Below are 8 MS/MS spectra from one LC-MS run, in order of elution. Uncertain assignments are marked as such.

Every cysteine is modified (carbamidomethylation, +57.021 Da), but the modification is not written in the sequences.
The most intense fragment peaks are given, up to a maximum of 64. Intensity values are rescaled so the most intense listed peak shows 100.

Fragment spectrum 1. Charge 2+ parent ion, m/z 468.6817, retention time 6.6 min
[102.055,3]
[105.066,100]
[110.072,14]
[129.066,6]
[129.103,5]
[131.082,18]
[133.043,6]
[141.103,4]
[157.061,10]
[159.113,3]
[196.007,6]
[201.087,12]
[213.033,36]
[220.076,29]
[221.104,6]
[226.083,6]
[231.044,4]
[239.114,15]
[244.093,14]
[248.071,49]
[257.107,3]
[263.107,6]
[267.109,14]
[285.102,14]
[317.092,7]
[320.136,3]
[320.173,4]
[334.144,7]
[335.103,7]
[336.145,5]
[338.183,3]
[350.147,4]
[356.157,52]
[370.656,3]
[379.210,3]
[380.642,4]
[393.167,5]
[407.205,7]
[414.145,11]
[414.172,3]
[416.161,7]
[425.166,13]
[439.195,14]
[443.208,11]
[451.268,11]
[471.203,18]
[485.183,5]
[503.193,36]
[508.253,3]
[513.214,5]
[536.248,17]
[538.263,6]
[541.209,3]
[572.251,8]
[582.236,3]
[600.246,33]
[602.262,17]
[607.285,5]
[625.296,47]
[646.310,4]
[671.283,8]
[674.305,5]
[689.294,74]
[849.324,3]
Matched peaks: y3 356.157 | y4 503.193 | y5 602.262 | y6 689.294 | y7 849.324 | y7(2+) 425.166 | b2 248.071 | b3 335.103 | y2-H2O 201.087 | y4-CH4SO 439.195 | y4-H2O 485.183 | y5-CH4SO 538.263 | y6-CH4SO 625.296 | y6-H2O 671.283 | y6-H2O(2+) 336.145 | y7-CH4SO(2+) 393.167 | b3-H2O 317.092 | b4-H2O 416.161 | a2 220.076 | int(SVM(ox)) 334.144 | int(M(ox)HE) 414.145 | int(SVM(ox)H) 471.203 | int(VM(ox)HE) 513.214 | imm. E 102.055 | imm. H 110.072 | imm. C(cam) 133.043
Rank 1: SCSVM(ox)HEA
Probability correct: 99%

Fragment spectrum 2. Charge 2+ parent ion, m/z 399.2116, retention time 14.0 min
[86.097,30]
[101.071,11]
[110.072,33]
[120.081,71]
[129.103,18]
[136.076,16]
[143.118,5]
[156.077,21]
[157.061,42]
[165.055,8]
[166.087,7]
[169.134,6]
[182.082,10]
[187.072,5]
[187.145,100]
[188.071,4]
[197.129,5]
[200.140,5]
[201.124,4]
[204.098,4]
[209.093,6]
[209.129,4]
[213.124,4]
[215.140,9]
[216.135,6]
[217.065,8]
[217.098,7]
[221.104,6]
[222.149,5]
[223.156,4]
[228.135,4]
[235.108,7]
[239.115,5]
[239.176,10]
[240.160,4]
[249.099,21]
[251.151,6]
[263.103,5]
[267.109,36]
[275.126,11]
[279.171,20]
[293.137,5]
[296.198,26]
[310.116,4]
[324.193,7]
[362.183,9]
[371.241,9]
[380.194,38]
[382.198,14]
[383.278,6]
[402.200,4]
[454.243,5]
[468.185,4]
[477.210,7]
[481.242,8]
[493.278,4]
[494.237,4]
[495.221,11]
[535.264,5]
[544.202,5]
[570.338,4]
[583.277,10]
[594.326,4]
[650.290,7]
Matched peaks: y2 204.098 | y4 454.243 | b2 215.140 | b4 481.242 | b5 594.326 | y2-NH3 187.072 | b2-H2O 197.129 | a2 187.145 | int(LEH-H2O) 362.183 | int(LEH) 380.194 | int(LEHI) 493.278 | int(EHIN) 494.237 | imm. L/I 86.097 | imm. H 110.072
Rank 1: TLEHINA
Probability correct: 30%
Other contenders: other (prob. 70%)

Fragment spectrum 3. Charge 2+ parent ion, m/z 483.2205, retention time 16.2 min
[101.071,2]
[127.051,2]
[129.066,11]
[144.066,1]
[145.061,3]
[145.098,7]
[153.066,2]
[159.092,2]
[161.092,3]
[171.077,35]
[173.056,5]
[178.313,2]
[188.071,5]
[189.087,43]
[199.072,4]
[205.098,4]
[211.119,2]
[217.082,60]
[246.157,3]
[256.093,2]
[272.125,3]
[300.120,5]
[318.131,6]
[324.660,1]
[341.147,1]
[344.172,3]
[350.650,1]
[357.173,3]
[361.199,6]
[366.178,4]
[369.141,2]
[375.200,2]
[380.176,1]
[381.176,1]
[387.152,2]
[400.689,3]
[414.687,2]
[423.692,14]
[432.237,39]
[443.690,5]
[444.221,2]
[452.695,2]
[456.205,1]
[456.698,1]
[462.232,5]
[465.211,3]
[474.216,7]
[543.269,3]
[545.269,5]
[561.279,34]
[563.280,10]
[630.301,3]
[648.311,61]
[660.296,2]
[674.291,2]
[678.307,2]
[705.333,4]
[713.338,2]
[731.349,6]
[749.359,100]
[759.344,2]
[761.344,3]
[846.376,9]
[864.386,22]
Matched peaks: y1 205.098 | y2 361.199 | y3 432.237 | y4 561.279 | y5 648.311 | y5(2+) 324.660 | y6 749.359 | y7 864.386 | b2 217.082 | b3 318.131 | b7 761.344 | b7(2+) 381.176 | y2-NH3 344.172 | y4-H2O 543.269 | y5-H2O 630.301 | y6-H2O 731.349 | y6-H2O(2+) 366.178 | y7-H2O 846.376 | y7-H2O(2+) 423.692 | b2-H2O 199.072 | b3-H2O 300.120 | b4-H2O 387.152 | a2 189.087 | parent-H2O(2+) 474.216 | int(SEAR) 444.221 | imm. W 159.092
Rank 1: TDTSEARW
Probability correct: 99%

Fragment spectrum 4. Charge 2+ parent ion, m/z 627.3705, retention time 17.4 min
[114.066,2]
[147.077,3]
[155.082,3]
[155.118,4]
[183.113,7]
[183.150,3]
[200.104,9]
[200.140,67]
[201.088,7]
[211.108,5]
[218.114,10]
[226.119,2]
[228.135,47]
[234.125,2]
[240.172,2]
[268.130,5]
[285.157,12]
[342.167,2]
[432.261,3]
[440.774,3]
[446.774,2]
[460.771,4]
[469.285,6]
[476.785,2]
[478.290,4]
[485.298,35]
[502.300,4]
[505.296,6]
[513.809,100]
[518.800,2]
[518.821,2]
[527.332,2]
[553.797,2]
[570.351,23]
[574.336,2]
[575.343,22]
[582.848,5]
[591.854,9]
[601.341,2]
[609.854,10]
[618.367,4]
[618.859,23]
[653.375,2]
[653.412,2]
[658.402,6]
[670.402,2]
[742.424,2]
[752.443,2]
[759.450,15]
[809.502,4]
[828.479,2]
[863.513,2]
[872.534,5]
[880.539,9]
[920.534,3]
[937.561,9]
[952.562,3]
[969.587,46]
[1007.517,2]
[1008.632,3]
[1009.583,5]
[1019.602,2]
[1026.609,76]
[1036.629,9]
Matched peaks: y2 218.114 | y5 502.300 | y6 658.402 | y7 759.450 | y8 872.534 | y9 969.587 | y9(2+) 485.298 | y10 1026.609 | y10(2+) 513.809 | y11(2+) 570.351 | b2 228.135 | b3 285.157 | b7 752.443 | b8 880.539 | b8(2+) 440.774 | b9 937.561 | b9(2+) 469.285 | b10 1036.629 | b10(2+) 518.821 | b11(2+) 582.848 | y2-H2O 200.104 | y2-NH3 201.088 | y7-NH3 742.424 | y9-NH3 952.562 | y9-NH3(2+) 476.785 | y10-NH3 1009.583 | y10-NH3(2+) 505.296 | b2-NH3 211.108 | b3-NH3 268.130 | b8-NH3 863.513 | b8-NH3(2+) 432.261 | b9-NH3 920.534 | b9-NH3(2+) 460.771 | b10-NH3 1019.602 | b11-NH3(2+) 574.336 | a2 200.140 | a10 1008.632 | parent-H2O(2+) 618.367 | parent-NH3(2+) 618.859 | int(GP) 155.082 | int(PITRKG) 653.412
Rank 1: NLGPITRKGVQA
Probability correct: 99%

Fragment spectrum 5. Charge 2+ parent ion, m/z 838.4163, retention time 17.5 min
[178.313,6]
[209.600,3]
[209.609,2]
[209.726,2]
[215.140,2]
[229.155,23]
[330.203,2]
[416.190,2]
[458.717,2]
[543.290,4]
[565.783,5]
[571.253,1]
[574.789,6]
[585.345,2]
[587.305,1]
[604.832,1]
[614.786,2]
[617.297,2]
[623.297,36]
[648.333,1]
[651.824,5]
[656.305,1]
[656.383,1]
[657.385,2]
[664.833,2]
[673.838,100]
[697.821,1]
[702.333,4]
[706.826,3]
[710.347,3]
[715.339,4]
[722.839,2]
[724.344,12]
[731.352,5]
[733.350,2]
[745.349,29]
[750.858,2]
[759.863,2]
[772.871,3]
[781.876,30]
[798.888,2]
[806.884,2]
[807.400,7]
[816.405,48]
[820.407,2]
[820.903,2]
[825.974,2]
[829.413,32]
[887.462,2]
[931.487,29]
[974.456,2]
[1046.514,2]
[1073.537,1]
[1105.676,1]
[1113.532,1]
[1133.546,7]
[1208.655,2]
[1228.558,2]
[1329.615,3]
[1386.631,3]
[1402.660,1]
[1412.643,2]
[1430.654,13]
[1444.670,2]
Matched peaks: y2 229.155 | y3 330.203 | y8 931.487 | y9 1046.514 | y10 1133.546 | y12(2+) 673.838 | y13(2+) 731.352 | y14(2+) 781.876 | b2 215.140 | b5 543.290 | b7 745.349 | b9 974.456 | b10(2+) 565.783 | b11(2+) 623.297 | b13(2+) 724.344 | b14(2+) 772.871 | y12-H2O(2+) 664.833 | y13-NH3 1444.670 | y13-NH3(2+) 722.839 | b10-NH3 1113.532 | b11-NH3 1228.558 | b11-NH3(2+) 614.786 | b12-NH3 1329.615 | b13-NH3 1430.654 | b13-H2O(2+) 715.339 | parent-H2O(2+) 829.413 | int(DGRS) 416.190
Rank 1: ITDGRSDTQRDTTPL
Probability correct: 99%

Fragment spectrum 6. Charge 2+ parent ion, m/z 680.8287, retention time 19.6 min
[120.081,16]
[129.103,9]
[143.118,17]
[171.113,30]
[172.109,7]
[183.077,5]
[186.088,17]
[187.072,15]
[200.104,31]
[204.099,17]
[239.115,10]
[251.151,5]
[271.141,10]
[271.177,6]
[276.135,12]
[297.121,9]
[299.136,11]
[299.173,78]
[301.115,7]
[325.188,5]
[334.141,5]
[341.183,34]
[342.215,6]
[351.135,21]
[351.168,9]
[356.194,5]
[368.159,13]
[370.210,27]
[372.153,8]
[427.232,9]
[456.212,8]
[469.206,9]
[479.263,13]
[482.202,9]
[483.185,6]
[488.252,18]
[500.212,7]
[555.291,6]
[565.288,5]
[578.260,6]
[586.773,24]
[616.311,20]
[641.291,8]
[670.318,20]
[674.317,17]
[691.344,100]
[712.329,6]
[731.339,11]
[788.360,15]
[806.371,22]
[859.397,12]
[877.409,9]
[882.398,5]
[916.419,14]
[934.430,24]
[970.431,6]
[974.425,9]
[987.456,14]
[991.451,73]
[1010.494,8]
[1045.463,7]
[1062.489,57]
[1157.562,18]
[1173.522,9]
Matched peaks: y2 204.099 | y3 351.168 | y4 479.263 | y6 691.344 | y7 806.371 | y8 877.409 | y9 934.430 | y10 991.451 | y11 1062.489 | b2 171.113 | b3 299.173 | b4 370.210 | b5 427.232 | b7 555.291 | b8 670.318 | b10 882.398 | b11 1010.494 | b12 1157.562 | y2-H2O 186.088 | y2-NH3 187.072 | y3-NH3 334.141 | y6-NH3 674.317 | y7-H2O 788.360 | y8-H2O 859.397 | y9-H2O 916.419 | y10-NH3 974.425 | y11-NH3 1045.463 | y12-NH3 1173.522 | y12-H2O(2+) 586.773 | a2 143.118 | a3 271.177 | a4 342.215 | int(AQ-CO) 172.109 | int(AQ) 200.104 | int(AQA) 271.141 | int(FQ) 276.135 | int(GGAD) 301.115 | int(PDK) 341.183 | int(DPDK) 456.212 | int(PDKF) 488.252 | int(PDKFQ) 616.311 | imm. F 120.081
Rank 1: VAQAGGADPDKFQG
Probability correct: 99%

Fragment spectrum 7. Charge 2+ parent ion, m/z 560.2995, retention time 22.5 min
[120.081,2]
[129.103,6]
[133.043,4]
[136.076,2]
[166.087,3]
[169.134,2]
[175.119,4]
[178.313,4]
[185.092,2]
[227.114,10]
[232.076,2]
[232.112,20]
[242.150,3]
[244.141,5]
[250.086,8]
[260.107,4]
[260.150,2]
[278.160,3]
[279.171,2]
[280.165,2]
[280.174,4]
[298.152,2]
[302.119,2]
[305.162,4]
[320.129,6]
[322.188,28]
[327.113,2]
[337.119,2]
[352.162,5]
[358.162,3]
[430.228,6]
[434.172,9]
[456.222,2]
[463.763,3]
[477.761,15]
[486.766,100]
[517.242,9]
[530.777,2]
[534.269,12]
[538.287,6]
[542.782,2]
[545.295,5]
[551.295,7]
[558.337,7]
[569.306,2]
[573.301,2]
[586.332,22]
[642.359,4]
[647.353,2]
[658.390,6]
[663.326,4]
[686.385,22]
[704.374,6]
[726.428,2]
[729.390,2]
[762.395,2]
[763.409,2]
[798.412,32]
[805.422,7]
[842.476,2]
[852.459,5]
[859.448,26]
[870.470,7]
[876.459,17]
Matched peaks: y1 166.087 | y2 322.188 | y4 534.269 | y5 647.353 | y6 704.374 | y7 805.422 | y8 876.459 | b2 244.141 | b6 586.332 | b8 798.412 | b9(2+) 477.761 | y2-NH3 305.162 | y4-NH3 517.242 | b2-NH3 227.114 | b3-NH3 298.152 | b5-NH3 456.222 | b6-NH3 569.306 | a6 558.337 | parent-H2O(2+) 551.295 | imm. F 120.081
Rank 1: SRATGIPDRF
Probability correct: 99%

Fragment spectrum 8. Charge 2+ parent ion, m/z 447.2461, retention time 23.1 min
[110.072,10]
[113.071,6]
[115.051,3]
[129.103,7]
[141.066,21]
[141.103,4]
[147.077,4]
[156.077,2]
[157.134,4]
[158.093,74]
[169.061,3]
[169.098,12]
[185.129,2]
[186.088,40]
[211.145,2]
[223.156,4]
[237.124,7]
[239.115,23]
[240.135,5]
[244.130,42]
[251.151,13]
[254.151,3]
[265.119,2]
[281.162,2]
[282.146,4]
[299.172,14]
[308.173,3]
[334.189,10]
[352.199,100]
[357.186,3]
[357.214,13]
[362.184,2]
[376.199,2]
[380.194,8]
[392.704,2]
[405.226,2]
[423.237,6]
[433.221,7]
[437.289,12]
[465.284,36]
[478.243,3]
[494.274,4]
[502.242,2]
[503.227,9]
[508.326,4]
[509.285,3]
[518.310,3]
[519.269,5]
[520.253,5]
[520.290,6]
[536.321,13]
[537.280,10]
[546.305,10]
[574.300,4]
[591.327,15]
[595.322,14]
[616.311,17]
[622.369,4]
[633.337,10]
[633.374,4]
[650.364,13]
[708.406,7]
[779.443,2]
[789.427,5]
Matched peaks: y2 147.077 | y3 244.130 | y4 357.214 | y5 494.274 | y6 595.322 | y7 708.406 | y8 779.443 | b2 186.088 | b3 299.172 | b5 537.280 | b6 650.364 | b2-NH3 169.061 | b3-H2O 281.162 | b3-NH3 282.146 | b5-H2O 519.269 | b5-NH3 520.253 | b6-NH3 633.337 | a2 158.093 | a5 509.285 | a6 622.369 | int(ITH-H2O) 334.189 | int(ITH) 352.199 | int(AITH) 423.237 | int(ITHL) 465.284 | imm. H 110.072
Rank 1: NAITHLPAG
Probability correct: 99%

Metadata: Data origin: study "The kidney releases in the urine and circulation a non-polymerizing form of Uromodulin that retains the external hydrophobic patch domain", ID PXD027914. The sample analysed here came from Homo sapiens. The sample: method: Orbitrap Fusion Lumos, chymotrypsin digest, EThcD. Protease for the digest: chymotrypsin. Fragmentation technique: HCD.